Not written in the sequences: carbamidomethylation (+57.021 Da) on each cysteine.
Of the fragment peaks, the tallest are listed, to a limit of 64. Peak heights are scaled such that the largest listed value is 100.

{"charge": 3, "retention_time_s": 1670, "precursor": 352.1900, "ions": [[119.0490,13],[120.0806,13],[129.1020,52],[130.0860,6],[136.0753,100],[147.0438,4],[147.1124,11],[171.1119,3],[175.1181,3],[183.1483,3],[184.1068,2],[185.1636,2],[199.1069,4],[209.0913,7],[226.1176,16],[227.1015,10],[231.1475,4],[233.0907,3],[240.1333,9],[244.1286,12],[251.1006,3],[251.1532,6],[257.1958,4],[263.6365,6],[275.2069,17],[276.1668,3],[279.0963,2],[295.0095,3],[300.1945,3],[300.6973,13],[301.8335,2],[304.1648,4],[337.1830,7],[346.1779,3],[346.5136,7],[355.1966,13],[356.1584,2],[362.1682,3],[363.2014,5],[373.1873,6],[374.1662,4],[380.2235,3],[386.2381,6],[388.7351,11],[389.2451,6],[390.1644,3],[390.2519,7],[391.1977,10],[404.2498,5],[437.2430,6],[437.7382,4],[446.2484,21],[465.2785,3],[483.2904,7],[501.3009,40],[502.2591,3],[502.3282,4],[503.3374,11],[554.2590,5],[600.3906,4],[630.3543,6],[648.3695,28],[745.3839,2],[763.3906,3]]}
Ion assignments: 147.11 -> y1 +K, 275.21 -> y2 +K, 404.25 -> y3 +E, 501.30 -> y4 +P, 251.15 -> y4++, 648.37 -> y5 +F, 388.74 -> y6++ +K, 446.25 -> y7++ +D, 279.10 -> b2 +YD, 554.26 -> b4 +KF, 129.10 -> y1-H2O, 130.09 -> y1-NH3, 257.20 -> y2-H2O, 386.24 -> y3-H2O, 483.29 -> y4-H2O, 630.35 -> y5-H2O, 380.22 -> y6-NH3++, 437.24 -> y7-H2O++, 437.74 -> y7-NH3++, 390.16 -> b3-NH3, 251.10 -> a2, 346.51 -> precursor-NH3+++, 199.11 -> PE-CO internal, 209.09 -> PE-H2O internal, 227.10 -> PE internal, 244.13 -> DK internal, 337.18 -> PEK-H2O internal, 355.20 -> PEK internal, 391.20 -> DKF internal, 120.08 -> immonium F, 136.08 -> immonium Y
Matches:
1. YDKFPEKK	very high, 99%
PTMs: none | Formula: C50H75N11O14 | Precursor error: -1.3 ppm | Backbone bonds with an ion: 7 of 7 | Neutral mass: 1053.548 Da | Residues the ladder does not order: none

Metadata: Organism of origin: Homo sapiens. Fragmentation was carried out by HCD.